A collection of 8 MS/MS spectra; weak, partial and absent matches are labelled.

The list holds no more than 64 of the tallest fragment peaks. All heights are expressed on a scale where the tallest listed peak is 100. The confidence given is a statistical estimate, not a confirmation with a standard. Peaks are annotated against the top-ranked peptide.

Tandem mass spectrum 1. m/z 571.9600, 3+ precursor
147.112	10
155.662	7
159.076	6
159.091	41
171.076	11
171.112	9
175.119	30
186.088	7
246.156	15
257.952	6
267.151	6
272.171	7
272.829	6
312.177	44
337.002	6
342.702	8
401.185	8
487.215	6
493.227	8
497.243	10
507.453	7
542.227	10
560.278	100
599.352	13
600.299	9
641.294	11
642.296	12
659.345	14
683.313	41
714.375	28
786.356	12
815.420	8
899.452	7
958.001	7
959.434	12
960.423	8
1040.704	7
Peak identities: 171.076 = b4-NH3 2+, 175.119 = y1, 272.171 = y2, 487.215 = b5, 599.352 = y5, 600.299 = b6, 714.375 = y6, 786.356 = b8, 815.420 = y7, 899.452 = b9
Assignment: KGDGEIEGLTDS[+27.9949]VLPR (85%)

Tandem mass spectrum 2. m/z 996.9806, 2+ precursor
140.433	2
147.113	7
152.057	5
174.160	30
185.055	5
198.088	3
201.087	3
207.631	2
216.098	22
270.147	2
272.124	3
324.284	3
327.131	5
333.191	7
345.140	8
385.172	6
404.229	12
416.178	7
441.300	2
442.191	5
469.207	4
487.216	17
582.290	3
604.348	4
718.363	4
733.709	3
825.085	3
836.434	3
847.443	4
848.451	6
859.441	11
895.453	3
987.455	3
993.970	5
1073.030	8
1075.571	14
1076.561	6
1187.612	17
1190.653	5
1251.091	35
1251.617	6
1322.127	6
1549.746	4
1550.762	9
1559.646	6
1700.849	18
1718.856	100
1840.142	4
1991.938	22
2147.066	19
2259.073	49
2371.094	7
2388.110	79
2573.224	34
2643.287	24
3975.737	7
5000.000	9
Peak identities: 147.113 = y1, 201.087 = b2, 718.363 = y6, 987.455 = precursor-H2O 2+, 1187.612 = y10, 1549.746 = y13, 1550.762 = y13 isotope, 1991.938 = precursor
Assignment: EALEC[+57.0215]AMLDQLDNTQLK isolated at M+1 (40%)

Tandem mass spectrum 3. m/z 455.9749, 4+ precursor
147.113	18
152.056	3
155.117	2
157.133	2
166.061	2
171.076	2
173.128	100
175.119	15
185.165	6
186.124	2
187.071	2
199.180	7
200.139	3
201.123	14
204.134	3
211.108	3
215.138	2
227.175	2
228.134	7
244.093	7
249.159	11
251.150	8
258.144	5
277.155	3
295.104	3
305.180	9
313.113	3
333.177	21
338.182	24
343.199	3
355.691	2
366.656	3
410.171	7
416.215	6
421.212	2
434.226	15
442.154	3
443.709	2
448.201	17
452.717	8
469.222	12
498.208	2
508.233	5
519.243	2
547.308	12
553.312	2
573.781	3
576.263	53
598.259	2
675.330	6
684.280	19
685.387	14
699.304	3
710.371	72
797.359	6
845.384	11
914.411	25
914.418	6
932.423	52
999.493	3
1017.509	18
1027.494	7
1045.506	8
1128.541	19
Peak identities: 147.113 = y1, 228.134 = internal VGA, 244.093 = internal GAD, 251.150 = b2, 258.144 = y2-H2O, 333.177 = y3, 338.182 = a3, 448.201 = y4, 519.243 = y5, 573.781 = b10 2+, 576.263 = y6, 675.330 = y7, 845.384 = b7, 914.411 = b8-H2O, 932.423 = b8, 1017.509 = a9, 1027.494 = b9-H2O, 1045.506 = b9, 1128.541 = b10-H2O
Assignment: LHDLH[+57.0215]GDSITVGADGEK (60%)

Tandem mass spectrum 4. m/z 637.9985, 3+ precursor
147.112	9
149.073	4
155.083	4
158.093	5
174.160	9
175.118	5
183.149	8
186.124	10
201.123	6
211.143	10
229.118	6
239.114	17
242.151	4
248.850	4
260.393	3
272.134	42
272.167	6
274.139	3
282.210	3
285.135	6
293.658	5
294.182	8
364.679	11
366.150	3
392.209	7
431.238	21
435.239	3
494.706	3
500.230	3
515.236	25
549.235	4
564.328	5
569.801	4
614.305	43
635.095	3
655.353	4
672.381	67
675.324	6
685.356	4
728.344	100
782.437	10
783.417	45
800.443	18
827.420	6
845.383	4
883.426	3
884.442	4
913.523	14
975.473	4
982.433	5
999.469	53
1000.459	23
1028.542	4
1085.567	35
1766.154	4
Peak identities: 147.112 = y1, 201.123 = internal DL-CO, 229.118 = internal DL, 242.151 = internal LQ, 272.134 = b2, 285.135 = internal HF, 294.182 = y2, 364.679 = b6 2+, 392.209 = y7-NH3 2+, 431.238 = y3, 500.230 = b9 2+, 515.236 = b4, 614.305 = b5, 655.353 = y6-NH3, 672.381 = y6, 728.344 = b6, 783.417 = y7-NH3, 800.443 = y7, 827.420 = b7, 883.426 = b16 2+, 884.442 = b8, 913.523 = y8, 982.433 = b9-NH3, 999.469 = b9, 1028.542 = y9, 1085.567 = y10
Assignment: RN[+0.9840]GWVNVGDLQGAIHFK (90%)

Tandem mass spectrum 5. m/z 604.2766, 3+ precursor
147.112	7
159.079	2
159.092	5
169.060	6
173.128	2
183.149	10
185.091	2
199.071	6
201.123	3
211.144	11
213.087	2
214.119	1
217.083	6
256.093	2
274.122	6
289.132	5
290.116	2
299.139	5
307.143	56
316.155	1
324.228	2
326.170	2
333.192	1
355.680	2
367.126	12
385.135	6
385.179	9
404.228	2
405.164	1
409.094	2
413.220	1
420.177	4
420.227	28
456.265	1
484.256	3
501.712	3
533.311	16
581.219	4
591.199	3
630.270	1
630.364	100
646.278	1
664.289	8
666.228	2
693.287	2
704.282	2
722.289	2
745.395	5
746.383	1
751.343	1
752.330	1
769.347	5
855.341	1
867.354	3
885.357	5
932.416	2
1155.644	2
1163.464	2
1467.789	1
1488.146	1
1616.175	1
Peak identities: 147.112 = y1, 159.079 = a2, 169.060 = b2-H2O, 173.128 = internal IS-CO, 183.149 = internal PL-CO, 199.071 = internal SE-H2O, 201.123 = internal IS, 211.144 = internal PL, 217.083 = internal SE, 256.093 = b3-H2O, 274.122 = internal IC[+57.0215], 289.132 = y2-H2O, 290.116 = y2-NH3, 307.143 = y2, 324.228 = internal PLI, 385.135 = b4-H2O, 385.179 = y6 2+, 420.227 = y3, 484.256 = internal PLIC[+57.0215], 533.311 = y4, 630.364 = y5, 751.343 = y6-H2O, 752.330 = y6-NH3, 769.347 = y6, 932.416 = y7
Assignment: EGSEISIYYDPLIC[+57.0215]K, carrying an aluminium ion in place of three protons (+23.958 Da) at an undetermined site (90%)

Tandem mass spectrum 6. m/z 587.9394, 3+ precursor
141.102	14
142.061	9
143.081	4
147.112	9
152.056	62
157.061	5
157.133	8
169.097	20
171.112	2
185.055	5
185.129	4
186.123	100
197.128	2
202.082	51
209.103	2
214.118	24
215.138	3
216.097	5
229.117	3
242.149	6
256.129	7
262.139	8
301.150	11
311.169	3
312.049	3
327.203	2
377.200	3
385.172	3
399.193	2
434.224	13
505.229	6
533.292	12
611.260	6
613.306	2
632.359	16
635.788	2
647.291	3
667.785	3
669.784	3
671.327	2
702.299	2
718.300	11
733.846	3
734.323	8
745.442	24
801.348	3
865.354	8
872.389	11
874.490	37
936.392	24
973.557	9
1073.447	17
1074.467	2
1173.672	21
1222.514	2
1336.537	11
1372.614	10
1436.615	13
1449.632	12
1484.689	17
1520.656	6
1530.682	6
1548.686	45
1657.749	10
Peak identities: 147.112 = y1, 186.123 = a2, 214.118 = b2, 262.139 = y2, 327.203 = b3, 399.193 = y3, 635.788 = y11-CH4SO 2+, 647.291 = y5, 667.785 = y11 2+, 718.300 = y12 2+, 734.323 = y6, 801.348 = y7-CH4SO, 865.354 = y7, 872.389 = y8-CH4SO, 936.392 = y8, 1073.447 = y9, 1484.689 = y13-CH4SO, 1530.682 = y13-H2O, 1548.686 = y13
Assignment: NVLTNFHAMSM[+15.9949]THDK (75%)

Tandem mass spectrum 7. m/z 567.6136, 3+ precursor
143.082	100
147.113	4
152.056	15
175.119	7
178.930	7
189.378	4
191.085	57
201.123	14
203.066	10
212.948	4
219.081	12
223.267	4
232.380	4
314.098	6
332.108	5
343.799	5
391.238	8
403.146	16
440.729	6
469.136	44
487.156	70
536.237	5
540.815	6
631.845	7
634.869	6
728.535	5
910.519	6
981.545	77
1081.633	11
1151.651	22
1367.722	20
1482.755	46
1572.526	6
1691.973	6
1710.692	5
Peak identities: 175.119 = y1, 191.085 = a2, 203.066 = internal DS, 219.081 = b2, 314.098 = internal DSE-H2O, 332.108 = internal DSE, 391.238 = y6 2+, 403.146 = internal DSEA, 540.815 = y9 2+, 631.845 = y11-H2O 2+, 910.519 = y7, 981.545 = y8, 1151.651 = y10, 1367.722 = y12, 1482.755 = y13
Assignment: SMDSEAVAELH[+57.0215]SVLR (70%)

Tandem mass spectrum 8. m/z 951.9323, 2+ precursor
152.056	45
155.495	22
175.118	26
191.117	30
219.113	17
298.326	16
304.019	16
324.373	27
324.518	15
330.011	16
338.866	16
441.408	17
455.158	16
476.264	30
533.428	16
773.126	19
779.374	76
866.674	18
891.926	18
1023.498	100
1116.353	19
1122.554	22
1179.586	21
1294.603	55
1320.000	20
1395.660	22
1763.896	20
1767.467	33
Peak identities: 175.118 = y1, 191.117 = a2, 219.113 = b2, 476.264 = y4, 779.374 = y7, 1023.498 = y9, 1122.554 = y10, 1179.586 = y11, 1294.603 = y12, 1395.660 = y13
Assignment: AFSDSTN[+0.9840]GVMISTDVMAR (90%)

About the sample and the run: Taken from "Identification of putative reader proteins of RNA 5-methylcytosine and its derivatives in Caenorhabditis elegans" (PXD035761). Sample: Caenorhabditis elegans. Proteins were digested with trypsin. Which instrument? Q Exactive. Note that fragments of known charge are reported as if singly charged.